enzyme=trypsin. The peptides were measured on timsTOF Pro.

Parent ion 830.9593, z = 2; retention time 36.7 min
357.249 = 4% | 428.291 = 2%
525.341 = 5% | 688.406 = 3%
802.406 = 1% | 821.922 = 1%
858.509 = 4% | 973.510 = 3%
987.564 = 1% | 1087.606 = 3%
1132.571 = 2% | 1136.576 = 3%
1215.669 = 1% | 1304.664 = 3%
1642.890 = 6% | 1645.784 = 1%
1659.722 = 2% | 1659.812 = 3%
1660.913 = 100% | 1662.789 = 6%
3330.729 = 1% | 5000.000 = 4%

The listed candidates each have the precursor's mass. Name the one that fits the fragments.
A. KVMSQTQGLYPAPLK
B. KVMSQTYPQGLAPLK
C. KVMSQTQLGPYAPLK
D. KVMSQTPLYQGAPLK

KVMSQTQGLYPAPLK, labeled A. How many b and y ions does each candidate match? 10 for A, 5 for B, 8 for C and 5 for D.

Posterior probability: 0.99
Identified fragments: y3 = 357.249; y4 = 428.291; y5 = 525.341; y6 = 688.406; y8 = 858.509; b9 = 973.510; y10 = 1087.606; b10 = 1136.576; y11 = 1215.669; b12 = 1304.664; prec = 1660.913